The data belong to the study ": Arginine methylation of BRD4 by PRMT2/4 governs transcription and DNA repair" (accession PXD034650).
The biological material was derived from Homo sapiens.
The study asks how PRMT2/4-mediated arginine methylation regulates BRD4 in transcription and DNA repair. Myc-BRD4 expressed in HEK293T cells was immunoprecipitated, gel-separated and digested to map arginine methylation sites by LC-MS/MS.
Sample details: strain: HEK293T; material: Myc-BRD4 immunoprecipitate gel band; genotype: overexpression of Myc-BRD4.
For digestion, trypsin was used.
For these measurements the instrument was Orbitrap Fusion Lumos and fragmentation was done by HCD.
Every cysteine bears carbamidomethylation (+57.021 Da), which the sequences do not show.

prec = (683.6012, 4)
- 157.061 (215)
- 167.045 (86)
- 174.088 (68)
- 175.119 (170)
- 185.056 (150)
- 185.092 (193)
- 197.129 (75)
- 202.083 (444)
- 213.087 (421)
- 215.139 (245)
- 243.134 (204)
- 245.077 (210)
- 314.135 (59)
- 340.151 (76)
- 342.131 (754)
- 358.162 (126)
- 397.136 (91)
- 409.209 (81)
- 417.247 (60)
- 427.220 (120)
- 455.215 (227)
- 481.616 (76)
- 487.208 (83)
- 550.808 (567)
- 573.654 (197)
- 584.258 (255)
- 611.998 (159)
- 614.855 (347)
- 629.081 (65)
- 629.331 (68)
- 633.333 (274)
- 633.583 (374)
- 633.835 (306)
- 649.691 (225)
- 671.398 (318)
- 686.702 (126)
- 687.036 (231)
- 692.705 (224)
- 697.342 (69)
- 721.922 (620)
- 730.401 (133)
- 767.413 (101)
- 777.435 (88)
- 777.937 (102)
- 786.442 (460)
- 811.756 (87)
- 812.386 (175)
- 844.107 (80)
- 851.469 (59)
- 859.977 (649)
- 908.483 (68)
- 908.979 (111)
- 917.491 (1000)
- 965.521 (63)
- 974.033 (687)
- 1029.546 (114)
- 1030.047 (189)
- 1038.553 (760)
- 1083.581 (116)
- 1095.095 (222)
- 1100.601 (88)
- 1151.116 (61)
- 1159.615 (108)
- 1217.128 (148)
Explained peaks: 175.119 y1 +R | 417.247 y3 +LE | 1100.601 y9 | 550.808 y9(2+) | 614.855 y10(2+) +K | 671.398 y11(2+) +L | 721.922 y12(2+) +T | 481.616 y12(3+) | 786.442 y13(2+) +E | 859.977 y14(2+) +F | 573.654 y14(3+) | 917.491 y15(2+) +D | 611.998 y15(3+) | 974.033 y16(2+) +I | 649.691 y16(3+) | 1038.553 y17(2+) +E | 692.705 y17(3+) | 1095.095 y18(2+) +I | 730.401 y18(3+) | 1159.615 y19(2+) +E | 1217.128 y20(2+) +D | 811.756 y20(3+) | 844.107 y21(3+) +P | 633.333 y21(4+) | 202.083 b2 +SN | 1083.581 y9-NH3 | 777.435 y13-H2O(2+) | 851.469 y14-NH3(2+) | 908.483 y15-H2O(2+) | 908.979 y15-NH3(2+) | 965.521 y16-NH3(2+) | 1029.546 y17-H2O(2+) | 1030.047 y17-NH3(2+) | 185.056 b2-NH3 | 397.136 b4-NH3 | 174.088 a2 | 185.092 internal PS | 197.129 internal TL-H2O | 213.087 internal PD | 215.139 internal TL | 243.134 internal EI | 245.077 internal DE | 340.151 internal DEI-H2O | 342.131 internal PDE | 358.162 internal DEI | 455.215 internal PDEI | 487.208 internal DEIE | 584.258 internal PDEIE | 697.342 internal PDEIEI | 633.583 y21(4+) 13C | 633.835 y21(4+) 13C2 | 777.937 y13-H2O(2+) 13C
First choice: SNPDEIEIDFETLKPSTLRELER
Chance of being right: 0.99
Formula: C118H191N31O43 | Calculated mass: 2730.3712 Da | Precursor error: +1.6 ppm | Intensity explained: 90% | Bond coverage: 15 of 22 | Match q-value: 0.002 | Precursor neutral mass: 2730.376 Da | Cleavage: one end was not made by the enzyme